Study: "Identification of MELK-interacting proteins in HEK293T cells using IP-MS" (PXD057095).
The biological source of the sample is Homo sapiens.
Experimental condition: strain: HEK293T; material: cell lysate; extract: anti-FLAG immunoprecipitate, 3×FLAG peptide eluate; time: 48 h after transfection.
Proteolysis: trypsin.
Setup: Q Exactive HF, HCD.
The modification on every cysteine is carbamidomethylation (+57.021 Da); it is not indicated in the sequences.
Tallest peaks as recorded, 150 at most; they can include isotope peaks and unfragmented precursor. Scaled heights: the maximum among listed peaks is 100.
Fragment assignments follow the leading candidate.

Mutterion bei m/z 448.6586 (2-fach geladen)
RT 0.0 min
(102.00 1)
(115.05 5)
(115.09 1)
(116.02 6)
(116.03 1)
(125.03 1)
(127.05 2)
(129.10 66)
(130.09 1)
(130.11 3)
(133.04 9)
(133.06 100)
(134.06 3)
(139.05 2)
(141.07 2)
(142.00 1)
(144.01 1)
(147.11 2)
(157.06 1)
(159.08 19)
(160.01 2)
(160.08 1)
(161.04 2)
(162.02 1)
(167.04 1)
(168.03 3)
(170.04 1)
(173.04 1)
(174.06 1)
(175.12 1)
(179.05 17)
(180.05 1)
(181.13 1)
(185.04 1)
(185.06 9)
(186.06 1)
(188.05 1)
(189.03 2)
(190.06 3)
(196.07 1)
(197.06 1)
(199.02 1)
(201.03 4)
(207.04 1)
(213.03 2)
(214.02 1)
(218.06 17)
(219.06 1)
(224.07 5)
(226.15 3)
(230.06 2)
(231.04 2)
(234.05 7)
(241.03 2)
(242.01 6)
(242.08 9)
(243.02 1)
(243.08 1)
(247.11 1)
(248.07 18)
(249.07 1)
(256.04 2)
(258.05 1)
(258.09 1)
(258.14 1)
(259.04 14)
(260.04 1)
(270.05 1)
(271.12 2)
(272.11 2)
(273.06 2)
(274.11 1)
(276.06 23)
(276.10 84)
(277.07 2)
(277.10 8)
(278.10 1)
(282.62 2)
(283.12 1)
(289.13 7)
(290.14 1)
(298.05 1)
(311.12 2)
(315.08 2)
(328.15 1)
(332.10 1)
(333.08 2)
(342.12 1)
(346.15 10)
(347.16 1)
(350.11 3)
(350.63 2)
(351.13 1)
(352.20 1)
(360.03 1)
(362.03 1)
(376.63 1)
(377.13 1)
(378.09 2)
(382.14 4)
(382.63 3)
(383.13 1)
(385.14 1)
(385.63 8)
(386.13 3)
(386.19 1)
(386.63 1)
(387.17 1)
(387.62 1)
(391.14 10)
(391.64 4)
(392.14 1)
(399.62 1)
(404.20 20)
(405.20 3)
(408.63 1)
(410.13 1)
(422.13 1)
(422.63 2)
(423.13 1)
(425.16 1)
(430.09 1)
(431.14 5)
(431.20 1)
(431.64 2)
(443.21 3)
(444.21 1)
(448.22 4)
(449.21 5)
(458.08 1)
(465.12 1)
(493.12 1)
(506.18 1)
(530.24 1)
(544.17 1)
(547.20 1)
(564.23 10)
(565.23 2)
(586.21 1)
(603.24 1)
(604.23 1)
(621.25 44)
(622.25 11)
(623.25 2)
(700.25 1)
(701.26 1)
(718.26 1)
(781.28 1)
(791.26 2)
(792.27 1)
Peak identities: y1 at 179.05 | y2 at 276.10 | y3 at 404.20 | y4 at 564.23 | y4^2 at 282.62 | y5 at 621.25 | y6 at 781.28 | y6^2 at 391.14 | b2 at 276.06 | b3 at 333.08 | b4 at 493.12 | b6 at 718.26 | y1-H2O at 161.04 | y2-H2O at 258.09 | y3-H2O at 386.19 | y3-NH3 at 387.17 | y4-NH3 at 547.20 | y4-NH3^2 at 274.11 | y5-NH3 at 604.23 | y6-NH3^2 at 382.63 | b2-H2O at 258.05 | b3-H2O at 315.08 | b6-H2O at 700.25 | b6-H2O^2 at 350.63 | a2 at 248.07 | a4 at 465.12 | internal-GCK at 346.15 | internal-CGC at 378.09 | internal-GCKP at 443.21 | internal-CGCK at 506.18 | immonium C(cam) at 133.04 | y1 13C at 180.05 | a2 13C at 249.07 | b2 13C at 277.07 | y2 13C at 277.10 | y4^2 13C at 283.12 | internal-GCK 13C at 347.16 | b6-H2O^2 13C at 351.13 | y6-NH3^2 13C at 383.13 | y6^2 13C at 391.64 | y6^2 13C2 at 392.14 | y3 13C at 405.20 | internal-GCKP 13C at 444.21 | y4 13C at 565.23 | y5 13C at 622.25 | b6-H2O 13C at 701.26
Suggested sequence: DCGCKPC
Conf.: 99%
Alternatives: none found
Formula: C32H53N11O13S3
Theoretical neutral mass: 895.2986 Da
Precursor mass error: +4.5 ppm
Intensity explained: 43%
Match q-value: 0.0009
Observed mass: 895.303 Da
Residues whose order the peaks leave open: none